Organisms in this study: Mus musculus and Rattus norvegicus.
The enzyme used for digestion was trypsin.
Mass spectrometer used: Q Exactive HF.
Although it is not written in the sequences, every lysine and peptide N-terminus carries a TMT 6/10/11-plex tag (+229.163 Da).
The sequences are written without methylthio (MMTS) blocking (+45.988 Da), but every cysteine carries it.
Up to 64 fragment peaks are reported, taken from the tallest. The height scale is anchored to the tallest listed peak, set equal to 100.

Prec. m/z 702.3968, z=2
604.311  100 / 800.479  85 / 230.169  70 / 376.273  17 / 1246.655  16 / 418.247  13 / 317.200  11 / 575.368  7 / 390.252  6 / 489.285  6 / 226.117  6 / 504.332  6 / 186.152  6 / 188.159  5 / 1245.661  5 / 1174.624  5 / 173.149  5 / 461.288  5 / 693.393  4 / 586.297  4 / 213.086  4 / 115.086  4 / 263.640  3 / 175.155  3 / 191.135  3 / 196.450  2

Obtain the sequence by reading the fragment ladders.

A precursor at m/z 702.3968 with charge 2+ means a neutral mass of 1402.779 Da.

The y series goes from the C-terminus, and its starting value is water plus a proton (19.018):
y1 376.273: +357.255 = K(+229.16)
y2 504.332: +128.059 = Q
y3 575.368: +71.036 = A
y5 800.479: +225.111 = possibly P + Q
Remaining mass between the last y ion and MH+: 603.31 = a gap that this step does not resolve

b ions: N-terminus first, starting mass one proton (1.007):
b1 317.200: +316.193 = S with the terminal +229.16
b2 418.247: +101.047 = T
b3 489.285: +71.038 = A
b4 604.311: +115.026 = D

What the steps support is STAD[225.111]AQK; they leave the rest open.

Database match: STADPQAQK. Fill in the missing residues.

225.111: PQ, 225.111 by calculation
Total: 1402.782 Da calculated, 1402.779 Da from the precursor.

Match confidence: 0.99
Marked peaks: 213.086: internal DP, 226.117: internal PQ, 230.169: cleaved tag, 317.200: b1, 376.273: y1, 390.252: a2, 418.247: b2, 461.288: a3, 489.285: b3, 504.332: y2, 575.368: y3, 586.297: b4-H2O, 604.311: b4, 693.393: precursor-H2O 2+, 800.479: y5